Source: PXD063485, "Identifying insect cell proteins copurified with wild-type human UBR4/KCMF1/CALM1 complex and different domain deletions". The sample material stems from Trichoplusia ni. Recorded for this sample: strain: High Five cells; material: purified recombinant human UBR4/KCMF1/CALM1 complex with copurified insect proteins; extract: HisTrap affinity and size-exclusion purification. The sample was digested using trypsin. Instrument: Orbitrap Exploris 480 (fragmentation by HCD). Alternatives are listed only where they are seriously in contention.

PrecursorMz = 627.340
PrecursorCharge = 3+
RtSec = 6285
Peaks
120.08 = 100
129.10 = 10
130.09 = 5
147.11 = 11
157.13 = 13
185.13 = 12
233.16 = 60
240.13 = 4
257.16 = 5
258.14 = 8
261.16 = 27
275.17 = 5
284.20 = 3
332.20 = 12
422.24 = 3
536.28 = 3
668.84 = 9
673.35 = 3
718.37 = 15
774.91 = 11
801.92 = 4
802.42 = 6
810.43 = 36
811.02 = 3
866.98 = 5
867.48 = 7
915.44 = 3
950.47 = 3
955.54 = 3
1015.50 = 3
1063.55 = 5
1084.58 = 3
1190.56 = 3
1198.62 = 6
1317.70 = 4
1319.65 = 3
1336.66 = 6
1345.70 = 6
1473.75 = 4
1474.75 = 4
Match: FLALVC[+57.0215]ILREENFQK
How sure: near certain
Next best: none
Modifications: carbamidomethylation on C6
Calculated monoisotopic mass: 1879.0026 Da
Matched intensity: 89%
Backbone bonds with an ion: 11 of 14
Neutral mass: 1878.998 Da
Interpreted peaks: immonium F at 120.08 | y1-H2O at 129.10 | y1-NH3 at 130.09 | y1 at 147.11 | int LA-CO at 157.13 | int LA at 185.13 | a2 at 233.16 | y2-H2O at 257.16 | y2-NH3 at 258.14 | b2 at 261.16 | y2 at 275.17 | int ALV at 284.20 | b3 at 332.20 | y3 at 422.24 | y4 at 536.28 | y10++ at 668.84 | y11++ at 718.37 | y12++ at 774.91 | y13-NH3++ at 801.92 | y13-NH3++ M+1 at 802.42 | y13++ at 810.43 | y14++ at 866.98 | y14++ M+1 at 867.48 | y7 at 950.47 | y8 at 1063.55 | y10-NH3 at 1319.65 | y10 at 1336.66